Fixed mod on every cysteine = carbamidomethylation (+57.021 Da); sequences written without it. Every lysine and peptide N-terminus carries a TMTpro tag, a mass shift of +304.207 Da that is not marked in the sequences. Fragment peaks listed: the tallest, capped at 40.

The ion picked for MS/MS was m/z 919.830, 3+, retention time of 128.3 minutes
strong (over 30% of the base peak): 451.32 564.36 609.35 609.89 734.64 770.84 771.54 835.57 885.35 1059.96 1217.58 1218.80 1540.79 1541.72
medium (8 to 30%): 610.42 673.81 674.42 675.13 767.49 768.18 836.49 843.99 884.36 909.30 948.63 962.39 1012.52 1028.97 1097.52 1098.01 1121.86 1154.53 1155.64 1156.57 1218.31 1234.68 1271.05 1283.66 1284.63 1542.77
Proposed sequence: LWYCDLQQEPN[Deamidated]GITGILK
ID confidence: probable
Mods: deamidation on N11
Chemical formula: C113[13C]14H199N25[15N]4O36S
Explained intensity: 56%
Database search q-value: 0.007
Annotation:
ion	m/z
y9++	609.35
b9	1540.79
b9++	770.84
b9 iso1	1541.72
y5	835.57
y2	564.36
y1	451.32
y4	734.64
b16++	1097.52
b6	1155.64
y6	948.63
b13++	962.39
b3	767.49
b7	1283.66
b14++	1012.52
b6 iso1	1156.57
y5 iso1	836.49
b17++	1154.53
y10++	673.81

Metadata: Species sampled: Mus musculus. The sample: material: retina; mixed conditions: nine mouse strains at 4, 12 and 18 months, both sexes, plus pooled carrier channel. Proteins were subjected to digestion with trypsin. Measured on Orbitrap Eclipse (CID). Fragments were measured at unit resolution, so match them within 0.5 m/z.